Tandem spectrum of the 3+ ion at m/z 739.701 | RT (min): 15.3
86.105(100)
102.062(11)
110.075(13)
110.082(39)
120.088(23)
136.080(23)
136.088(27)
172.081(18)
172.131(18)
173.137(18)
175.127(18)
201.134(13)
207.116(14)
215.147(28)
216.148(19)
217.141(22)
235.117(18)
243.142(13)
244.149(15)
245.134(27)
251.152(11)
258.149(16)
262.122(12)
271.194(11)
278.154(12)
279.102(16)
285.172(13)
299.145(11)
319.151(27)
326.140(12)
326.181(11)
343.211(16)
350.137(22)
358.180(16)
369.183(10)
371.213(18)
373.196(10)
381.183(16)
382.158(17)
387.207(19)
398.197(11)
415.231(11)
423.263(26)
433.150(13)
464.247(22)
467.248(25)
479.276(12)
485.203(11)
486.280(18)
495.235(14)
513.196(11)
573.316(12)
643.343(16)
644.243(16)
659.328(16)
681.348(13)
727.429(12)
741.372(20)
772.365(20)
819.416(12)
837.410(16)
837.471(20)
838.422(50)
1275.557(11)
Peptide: IMLGNFVLSSGYYDAYYLK (low)
Fragment assignments:
- y3, 423.26
- b2, 245.13
- b4, 415.23
- b6-17, 659.33
- a2, 217.14

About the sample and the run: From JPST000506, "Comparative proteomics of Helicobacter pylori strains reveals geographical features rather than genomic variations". Recorded for this sample: organism: Helicobacter pylori. Proteins were subjected to digestion with trypsin.